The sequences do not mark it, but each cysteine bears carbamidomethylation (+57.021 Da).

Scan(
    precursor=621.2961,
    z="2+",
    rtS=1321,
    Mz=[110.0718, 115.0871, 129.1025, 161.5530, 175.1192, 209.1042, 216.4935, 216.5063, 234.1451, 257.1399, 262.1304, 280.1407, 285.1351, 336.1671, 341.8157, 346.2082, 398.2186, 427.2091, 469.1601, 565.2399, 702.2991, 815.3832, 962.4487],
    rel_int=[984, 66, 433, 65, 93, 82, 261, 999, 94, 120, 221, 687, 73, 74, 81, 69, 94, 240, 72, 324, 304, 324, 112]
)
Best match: AAHFLHGCNSK [confident, 99%]
Modified residues: only the fixed ones
Formula: C53H80N18O15S
Error: +0.4 ppm
Matched intensity: 72%
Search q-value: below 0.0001
Organism: Homo sapiens
Order not shown by the fragments: A1-H3, G7-N9, S10-K11
What each peak is: {"234.1451": "y2", "565.2399": "y5", "702.2991": "y6", "815.3832": "y7", "962.4487": "y8", "280.1407": "b3", "427.2091": "b4", "129.1025": "y1-18", "262.1304": "b3-18", "115.0871": "a2", "209.1042": "internal AH", "257.1399": "internal HF-28", "285.1351": "internal HF", "398.2186": "internal HFL", "469.1601": "internal HGCN", "110.0718": "imm H"}

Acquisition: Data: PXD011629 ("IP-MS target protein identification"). Sample details: material: SDS-PAGE gel band of immunoprecipitate; treatment: immunoprecipitation with monoclonal antibody; extract: antibody pull-down, in-gel digest. Protein cleavage by trypsin. Precursor fragmentation: HCD.